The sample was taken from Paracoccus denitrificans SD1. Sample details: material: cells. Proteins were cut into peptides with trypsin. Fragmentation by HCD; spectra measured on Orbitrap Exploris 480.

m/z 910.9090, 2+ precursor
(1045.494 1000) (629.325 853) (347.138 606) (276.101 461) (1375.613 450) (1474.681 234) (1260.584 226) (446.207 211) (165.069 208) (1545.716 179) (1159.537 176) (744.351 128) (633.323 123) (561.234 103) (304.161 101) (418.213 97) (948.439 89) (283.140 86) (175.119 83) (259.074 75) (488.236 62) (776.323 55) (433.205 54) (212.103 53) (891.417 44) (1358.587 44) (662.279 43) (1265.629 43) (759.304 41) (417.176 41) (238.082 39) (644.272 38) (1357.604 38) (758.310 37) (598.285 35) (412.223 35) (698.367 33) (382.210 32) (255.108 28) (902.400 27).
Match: M(+15.99)QAVDTNPGFDPVEER
Reliability: high, 99%
Lower-ranked matches: none close
Elemental formula: C76H117N21O29S | Calculated mass: 1819.8047 Da | Share of listed intensity explained: 91% | Bond coverage: 13 of 15 | Protein match: Uracil-xanthine permease (Pden_3917, A1B8Y9) | Position in protein: 1-16 | Order not fixed by the main ion series: M1-Q2, P12-V13
Peak identities: y1 = 175.119; b2-CH4SO = 212.103; b2-NH3 = 259.074; b2 = 276.101; b3-CH4SO = 283.140; y2 = 304.161; b3 = 347.138; b4-CH4SO = 382.210; internal PGFD = 417.176; a4 = 418.213; y3 = 433.205; b4 = 446.207; b5 = 561.234; b6-CH4SO = 598.285; y5 = 629.325; b6-H2O = 644.272; b6 = 662.279; y6 = 744.351; b7-H2O = 758.310; b7-NH3 = 759.304; b7 = 776.323; y7 = 891.417; parent-NH3++ = 902.400; y8 = 948.439; y9 = 1045.494; y10 = 1159.537; y11 = 1260.584; y12-H2O = 1357.604; y12-NH3 = 1358.587; y12 = 1375.613; y13 = 1474.681; y14 = 1545.716